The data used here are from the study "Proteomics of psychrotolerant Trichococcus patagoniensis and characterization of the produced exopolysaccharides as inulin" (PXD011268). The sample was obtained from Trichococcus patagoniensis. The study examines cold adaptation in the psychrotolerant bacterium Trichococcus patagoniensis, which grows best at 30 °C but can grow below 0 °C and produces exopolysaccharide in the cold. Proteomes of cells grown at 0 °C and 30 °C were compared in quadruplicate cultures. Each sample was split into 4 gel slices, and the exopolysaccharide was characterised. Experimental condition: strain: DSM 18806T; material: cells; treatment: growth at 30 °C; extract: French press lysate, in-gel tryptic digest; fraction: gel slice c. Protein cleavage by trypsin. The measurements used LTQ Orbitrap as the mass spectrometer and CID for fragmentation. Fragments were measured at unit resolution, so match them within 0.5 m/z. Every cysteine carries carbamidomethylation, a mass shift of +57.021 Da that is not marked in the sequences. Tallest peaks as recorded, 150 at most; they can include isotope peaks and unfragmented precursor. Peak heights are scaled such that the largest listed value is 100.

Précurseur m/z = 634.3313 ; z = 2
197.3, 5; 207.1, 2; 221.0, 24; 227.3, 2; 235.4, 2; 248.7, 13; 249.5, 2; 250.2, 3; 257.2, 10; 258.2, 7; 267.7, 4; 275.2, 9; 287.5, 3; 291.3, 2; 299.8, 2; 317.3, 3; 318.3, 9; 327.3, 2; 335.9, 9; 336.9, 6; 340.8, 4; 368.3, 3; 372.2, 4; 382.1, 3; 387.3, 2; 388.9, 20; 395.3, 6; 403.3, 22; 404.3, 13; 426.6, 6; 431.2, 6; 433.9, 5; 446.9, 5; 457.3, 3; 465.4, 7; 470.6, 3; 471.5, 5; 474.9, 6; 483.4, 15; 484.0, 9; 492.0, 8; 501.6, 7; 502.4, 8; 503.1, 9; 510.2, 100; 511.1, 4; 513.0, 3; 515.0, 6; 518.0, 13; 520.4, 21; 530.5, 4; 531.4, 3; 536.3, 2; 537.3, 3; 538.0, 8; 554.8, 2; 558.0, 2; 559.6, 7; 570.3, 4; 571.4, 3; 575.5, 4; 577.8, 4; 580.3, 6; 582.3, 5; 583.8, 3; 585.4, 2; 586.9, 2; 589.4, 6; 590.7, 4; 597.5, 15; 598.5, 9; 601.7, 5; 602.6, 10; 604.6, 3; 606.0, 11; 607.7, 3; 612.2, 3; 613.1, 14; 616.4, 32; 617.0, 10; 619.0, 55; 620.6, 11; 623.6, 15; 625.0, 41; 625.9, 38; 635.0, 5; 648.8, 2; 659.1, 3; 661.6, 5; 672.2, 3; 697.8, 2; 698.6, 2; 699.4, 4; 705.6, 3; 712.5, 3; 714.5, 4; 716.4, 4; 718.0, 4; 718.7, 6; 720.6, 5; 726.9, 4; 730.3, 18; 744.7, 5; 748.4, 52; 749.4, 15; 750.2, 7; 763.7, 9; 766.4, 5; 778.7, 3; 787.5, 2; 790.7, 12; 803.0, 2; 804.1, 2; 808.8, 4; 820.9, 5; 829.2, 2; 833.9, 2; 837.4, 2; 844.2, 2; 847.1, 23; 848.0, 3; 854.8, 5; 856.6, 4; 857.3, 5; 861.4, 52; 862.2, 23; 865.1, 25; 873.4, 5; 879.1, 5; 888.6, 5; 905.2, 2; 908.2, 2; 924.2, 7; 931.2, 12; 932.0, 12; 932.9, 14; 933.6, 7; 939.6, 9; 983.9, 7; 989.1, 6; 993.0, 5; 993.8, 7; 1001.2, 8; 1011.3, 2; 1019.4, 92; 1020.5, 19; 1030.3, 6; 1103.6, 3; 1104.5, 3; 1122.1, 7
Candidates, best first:
- TFSAIETDKQK	99%
Modifications: none | Chemical formula: C55H90N14O20 | Theoretical neutral mass: 1266.6456 Da | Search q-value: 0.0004 | Species: Trichococcus patagoniensis | Neutral mass: 1266.648 Da | Stretches of unproven order: T1-F2, Q10-K11
Peaks accounted for: {"221.0": "a2+", "275.2": "y2+", "335.9": "b3+", "388.9": "b4-H2O+", "403.3": "y3+", "510.2": "y9++", "518.0": "y4+", "619.0": "y5+", "625.0": "precursor-H2O++", "730.3": "y6-H2O+", "748.4": "y6+", "749.4": "y6+ M+1", "861.4": "y7+", "862.2": "y7+ M+1", "865.1": "b8+", "1019.4": "y9+", "1020.5": "y9+ M+1", "1104.5": "b10-NH3+"}